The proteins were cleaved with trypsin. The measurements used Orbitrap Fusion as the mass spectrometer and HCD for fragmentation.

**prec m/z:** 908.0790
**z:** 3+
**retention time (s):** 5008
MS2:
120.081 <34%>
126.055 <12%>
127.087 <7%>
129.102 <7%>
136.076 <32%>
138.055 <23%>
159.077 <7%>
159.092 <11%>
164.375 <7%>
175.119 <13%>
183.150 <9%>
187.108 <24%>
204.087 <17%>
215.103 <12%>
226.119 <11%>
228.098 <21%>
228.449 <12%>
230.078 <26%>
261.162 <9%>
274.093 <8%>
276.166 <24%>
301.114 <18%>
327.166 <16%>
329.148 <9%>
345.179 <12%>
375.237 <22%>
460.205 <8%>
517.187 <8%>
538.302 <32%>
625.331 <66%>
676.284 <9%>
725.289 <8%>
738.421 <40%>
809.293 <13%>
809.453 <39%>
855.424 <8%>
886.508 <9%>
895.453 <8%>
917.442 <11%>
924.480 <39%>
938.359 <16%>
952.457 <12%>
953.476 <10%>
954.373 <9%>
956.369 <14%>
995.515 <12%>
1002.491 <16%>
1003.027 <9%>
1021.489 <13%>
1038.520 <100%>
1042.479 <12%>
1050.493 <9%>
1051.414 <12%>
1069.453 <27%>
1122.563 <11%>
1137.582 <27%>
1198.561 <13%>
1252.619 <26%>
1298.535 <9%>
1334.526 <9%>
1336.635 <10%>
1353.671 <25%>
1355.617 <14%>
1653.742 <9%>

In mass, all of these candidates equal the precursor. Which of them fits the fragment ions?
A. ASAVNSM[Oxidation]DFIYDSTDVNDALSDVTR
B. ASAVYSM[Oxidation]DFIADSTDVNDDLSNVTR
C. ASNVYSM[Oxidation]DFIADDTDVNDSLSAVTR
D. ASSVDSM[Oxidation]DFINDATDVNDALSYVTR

The answer is D, ASSVDSM[Oxidation]DFINDATDVNDALSYVTR. Matched fragment ions of the b and y series: 4 for A, 4 for B, 4 for C and 19 for D.

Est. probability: 99%
What each peak is: y9 at 1038.520 | y5 at 625.331 | y6 at 738.421 | y8 at 924.480 | y7 at 809.453 | imm. F at 120.081 | imm. Y at 136.076 | y4 at 538.302 | y10 at 1137.582 | b10 at 1069.453 | y11 at 1252.619 | internal ND at 230.078 | y12 at 1353.671 | y2 at 276.166 | internal SV at 187.108 | y3 at 375.237 | b3-H2O at 228.098 | internal NDA at 301.114 | b4-H2O at 327.166 | b9-H2O at 938.359 | b9 at 956.369 | y1 at 175.119 | y9-NH3 at 1021.489 | b8 at 809.293 | internal VD at 215.103 | b4 at 345.179 | y12-NH3 at 1336.635 | internal DVN at 329.148 | internal FI at 261.162 | b12 at 1298.535 | b5 at 460.205 | b2 at 159.077